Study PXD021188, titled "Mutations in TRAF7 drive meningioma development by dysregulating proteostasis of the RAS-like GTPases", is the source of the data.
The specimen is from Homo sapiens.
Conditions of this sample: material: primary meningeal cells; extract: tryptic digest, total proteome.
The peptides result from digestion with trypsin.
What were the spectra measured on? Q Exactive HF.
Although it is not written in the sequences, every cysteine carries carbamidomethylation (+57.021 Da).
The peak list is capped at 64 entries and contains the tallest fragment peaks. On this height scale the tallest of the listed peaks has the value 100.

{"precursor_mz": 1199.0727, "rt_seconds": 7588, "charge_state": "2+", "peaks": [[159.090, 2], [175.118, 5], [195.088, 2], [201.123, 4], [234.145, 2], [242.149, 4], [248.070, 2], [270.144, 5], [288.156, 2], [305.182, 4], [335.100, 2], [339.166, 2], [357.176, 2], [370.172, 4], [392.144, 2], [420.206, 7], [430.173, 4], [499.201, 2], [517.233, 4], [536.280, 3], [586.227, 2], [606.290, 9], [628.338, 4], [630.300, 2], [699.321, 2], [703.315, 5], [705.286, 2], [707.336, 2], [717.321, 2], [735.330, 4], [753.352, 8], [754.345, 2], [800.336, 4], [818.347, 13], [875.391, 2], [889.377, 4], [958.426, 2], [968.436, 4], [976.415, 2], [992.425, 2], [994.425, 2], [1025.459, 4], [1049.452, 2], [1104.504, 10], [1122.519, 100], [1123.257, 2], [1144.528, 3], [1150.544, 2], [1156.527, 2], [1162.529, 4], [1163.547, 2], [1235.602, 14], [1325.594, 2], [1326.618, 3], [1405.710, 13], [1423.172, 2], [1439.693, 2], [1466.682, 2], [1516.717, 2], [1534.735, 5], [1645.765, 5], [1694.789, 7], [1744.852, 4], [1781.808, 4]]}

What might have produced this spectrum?
SSLSCSLQEGLIPGSQFWDASK (near certain, 99%)

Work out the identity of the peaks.
m/z 159.090: imm(W)
m/z 201.123: SL internal
m/z 234.145: y2
m/z 242.149: LQ internal
m/z 248.070: SC internal
m/z 270.144: b3-H2O
m/z 288.156: b3
m/z 305.182: y3
m/z 335.100: SCS internal
m/z 357.176: b4-H2O
m/z 370.172: PGSQ internal
m/z 420.206: y4
m/z 606.290: y5
m/z 703.315: PGSQFW internal
m/z 707.336: a7
m/z 717.321: b7-H2O
m/z 735.330: b7
m/z 753.352: y6
m/z 968.436: y8
m/z 992.425: b9
m/z 1025.459: y9
m/z 1049.452: b10
m/z 1104.504: y10-H2O
m/z 1122.519: y10
m/z 1144.528: b11-H2O
m/z 1162.529: b11
m/z 1235.602: y11
m/z 1405.710: y13
m/z 1516.717: b15
m/z 1534.735: y14
m/z 1645.765: y15-NH3

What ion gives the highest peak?
That peak, m/z 1122.519, is y10: the last 10 residues (PGSQFWDASK), charge 1+.

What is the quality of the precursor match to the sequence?
The m/z should be 1199.0732 in theory, so the error is -0.4 ppm.

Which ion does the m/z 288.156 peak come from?
m/z 288.156, ion b3, the first 3 residues (SSL), charge 1+.

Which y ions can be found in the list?
y2, y3, y4, y5, y6, y8, y9, y10, y11, y13 and y14.